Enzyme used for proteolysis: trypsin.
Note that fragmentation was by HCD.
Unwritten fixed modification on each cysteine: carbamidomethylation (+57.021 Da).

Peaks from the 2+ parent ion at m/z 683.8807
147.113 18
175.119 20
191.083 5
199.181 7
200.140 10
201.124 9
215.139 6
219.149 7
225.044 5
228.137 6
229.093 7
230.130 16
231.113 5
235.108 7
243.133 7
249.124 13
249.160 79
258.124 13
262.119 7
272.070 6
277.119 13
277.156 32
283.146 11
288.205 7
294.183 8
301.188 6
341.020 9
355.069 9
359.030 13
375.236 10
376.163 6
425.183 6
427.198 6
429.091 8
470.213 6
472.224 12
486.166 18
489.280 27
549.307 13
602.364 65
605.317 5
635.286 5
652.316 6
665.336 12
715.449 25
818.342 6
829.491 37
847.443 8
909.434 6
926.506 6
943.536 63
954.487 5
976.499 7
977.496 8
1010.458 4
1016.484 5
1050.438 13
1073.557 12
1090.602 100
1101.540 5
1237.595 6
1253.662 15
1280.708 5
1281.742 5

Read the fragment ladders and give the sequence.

The precursor's neutral mass is 1365.747 Da, given m/z 683.8807 and charge 2+.

y series, read from the C-terminus, beginning at water plus a proton (19.018):
y1 175.119: +156.101 = R
y2 288.205: +113.086 = L/I
y3 375.236: +87.031 = S
y4 489.280: +114.044 = N
y5 602.364: +113.084 = L/I
y6 715.449: +113.085 = L/I
y7 829.491: +114.042 = N
y8 943.536: +114.045 = N
y9 1090.602: +147.066 = F
y10 1253.662: +163.060 = Y
Difference between MH+ and the last y ion: 113.09 = L/I

b-ion ladder, read starting at the N-terminus, from a single proton (1.007):
b2 277.156: +276.149 = a gap that may be L/I + Y (this step gives no order)
b? 652.316: +375.160 = a gap, left open

The peptide in the match is IYFNNIINSIR, at 1365.740 Da by calculation. The masses do not tell L from I, so that choice is not read from the ladders.

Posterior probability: 0.99
Peak labels:
y1 175.119
y2 288.205
y3 375.236
y4 489.280
y5 602.364
y6 715.449
y7 829.491
y8 943.536
y9 1090.602
y10 1253.662
b2 277.156
b5 652.316
y8-NH3 926.506
b5-NH3 635.286
a2 249.160
int(NI-CO) 200.140
int(SI) 201.124
int(NI) 228.137
int(NN) 229.093
int(FN) 262.119
int(FNN) 376.163
int(YFN) 425.183